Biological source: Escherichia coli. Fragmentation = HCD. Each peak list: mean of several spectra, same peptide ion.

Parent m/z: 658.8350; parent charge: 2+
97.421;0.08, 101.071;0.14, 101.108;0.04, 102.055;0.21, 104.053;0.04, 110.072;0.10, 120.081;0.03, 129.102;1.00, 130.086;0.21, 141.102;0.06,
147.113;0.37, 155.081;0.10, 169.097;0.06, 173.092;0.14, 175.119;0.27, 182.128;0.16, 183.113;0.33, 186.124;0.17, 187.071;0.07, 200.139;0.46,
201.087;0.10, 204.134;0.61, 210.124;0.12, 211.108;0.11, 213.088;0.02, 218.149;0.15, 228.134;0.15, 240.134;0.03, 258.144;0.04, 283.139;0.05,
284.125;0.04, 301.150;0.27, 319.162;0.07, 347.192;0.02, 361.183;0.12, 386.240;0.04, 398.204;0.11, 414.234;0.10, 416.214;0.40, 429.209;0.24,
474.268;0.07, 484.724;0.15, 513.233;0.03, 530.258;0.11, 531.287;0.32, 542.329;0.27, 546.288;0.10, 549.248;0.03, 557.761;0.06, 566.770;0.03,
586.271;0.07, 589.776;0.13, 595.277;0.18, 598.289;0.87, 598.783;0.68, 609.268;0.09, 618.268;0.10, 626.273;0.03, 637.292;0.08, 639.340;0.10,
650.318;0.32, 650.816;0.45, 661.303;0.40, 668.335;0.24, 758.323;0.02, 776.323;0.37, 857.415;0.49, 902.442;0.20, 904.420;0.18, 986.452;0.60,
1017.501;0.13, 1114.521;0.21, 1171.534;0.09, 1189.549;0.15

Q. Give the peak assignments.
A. 147.113 (y1); 204.134 (y2); 319.162 (y3); 416.214 (y4); 530.258 (y5); 661.303 (y6); 186.124 (b2); 301.150 (b3); 414.234 (b4); 542.329 (b5); 129.102 (y1-H2O); 130.086 (y1-NH3); 398.204 (y4-H2O); 513.233 (y5-NH3); 1114.521 (y10-NH3); 557.761 (y10-NH3 2+); 1171.534 (y11-NH3); 586.271 (y11-NH3 2+); 169.097 (b2-NH3); 283.139 (b3-H2O); 284.125 (b3-NH3); 639.340 (b6-NH3); 101.108 (a1); 386.240 (a4); 650.318 (parent-NH3 2+); 104.053 (M immonium); 650.816 (parent-NH3 2+ isotope)

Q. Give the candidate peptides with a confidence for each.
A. KGDLKNMNPDGK (prob. 0.99)

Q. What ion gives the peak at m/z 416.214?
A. The peak at m/z 416.214 belongs to y4, i.e. the last 4 residues (PDGK), charge 1+.

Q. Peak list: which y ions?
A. y1, y2, y3, y4, y5 and y6.

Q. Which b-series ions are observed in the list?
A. b2, b3, b4 and b5.